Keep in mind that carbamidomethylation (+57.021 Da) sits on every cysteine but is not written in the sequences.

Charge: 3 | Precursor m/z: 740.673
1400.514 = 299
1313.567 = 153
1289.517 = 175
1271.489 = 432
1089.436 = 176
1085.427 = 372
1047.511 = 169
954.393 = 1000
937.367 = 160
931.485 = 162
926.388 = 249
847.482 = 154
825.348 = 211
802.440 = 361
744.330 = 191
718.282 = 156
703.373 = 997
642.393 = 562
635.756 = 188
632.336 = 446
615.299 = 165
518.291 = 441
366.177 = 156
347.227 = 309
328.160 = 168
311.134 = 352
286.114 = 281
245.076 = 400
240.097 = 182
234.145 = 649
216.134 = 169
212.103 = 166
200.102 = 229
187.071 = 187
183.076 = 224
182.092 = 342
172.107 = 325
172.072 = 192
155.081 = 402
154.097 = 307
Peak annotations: y2 +SK = 234.145; y3 +L = 347.227; y5 +GN = 518.291; y6 +N = 632.336; y7 +A = 703.373; y8 +V = 802.440; y9 +E = 931.485; b2 +QA = 200.102; b3 +Q = 328.160; y2-H2O = 216.134; b2-H2O = 182.092; b2-NH3 = 183.076; b3-NH3 = 311.134; b7-NH3 = 825.348; b8-NH3 = 954.393; b9-NH3 = 1085.427; b11-NH3 = 1271.489; b11-H2O++ = 635.756; a2 = 172.107; int. NG = 172.072; int. AD = 187.071; int. DE = 245.076; int. NGN = 286.114
Matches:
- QAQQDRDEMADEVANGNLSK at M+1	90%
Modifications: none | Explained intensity: 69% | Bond coverage: 9 of 19 | Protein: Myosin-14 (MYH14, Q7Z406) | Position in protein: 1722-1741 | Observed mass: 2218.997 Da (M+1 peak) | Stretches of unproven order: Q1-A2, Q4-D11, G16-N17, S19-K20

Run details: Species sampled: Homo sapiens. Conditions of this sample: material: colon mucosa biopsy; clinical group: rheumatoid arthritis, gastrointestinal healthy; method: label-free LC-MS/MS, Q Exactive Plus, positive DDA. Peptides were produced with trypsin as the protease. Note that fragmentation was by HCD.